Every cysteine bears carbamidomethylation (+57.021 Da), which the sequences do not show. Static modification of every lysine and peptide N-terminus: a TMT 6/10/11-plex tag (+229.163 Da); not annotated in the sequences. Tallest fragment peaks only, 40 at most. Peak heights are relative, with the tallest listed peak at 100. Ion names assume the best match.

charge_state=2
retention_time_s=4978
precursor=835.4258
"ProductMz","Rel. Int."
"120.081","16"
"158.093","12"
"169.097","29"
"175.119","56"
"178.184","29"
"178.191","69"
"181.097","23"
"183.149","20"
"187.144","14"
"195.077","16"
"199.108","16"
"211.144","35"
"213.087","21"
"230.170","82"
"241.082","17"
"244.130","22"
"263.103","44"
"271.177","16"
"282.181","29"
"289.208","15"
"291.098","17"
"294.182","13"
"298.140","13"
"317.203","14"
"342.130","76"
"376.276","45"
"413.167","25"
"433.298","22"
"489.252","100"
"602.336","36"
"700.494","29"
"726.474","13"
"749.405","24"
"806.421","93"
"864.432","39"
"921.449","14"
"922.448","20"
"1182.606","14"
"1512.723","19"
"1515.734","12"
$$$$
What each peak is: F immonium 120.08, y1-NH3 158.09, y1 175.12, whole tag 230.17, y2-NH3 271.18, a1 289.21, b1 317.20, b3 489.25, b4 602.34, b5 749.41, y7 806.42, b6 864.43, y8 921.45
Proposed sequence: SGDLFN[+0.9840]CGSLTIR (confidence 99%)
PTMs: deamidation on N6 | Mass error: +1.6 ppm

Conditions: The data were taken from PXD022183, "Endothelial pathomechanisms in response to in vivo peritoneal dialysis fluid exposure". Species: Homo sapiens. Proteins were digested with trypsin. Data were collected with HCD fragmentation on Q Exactive.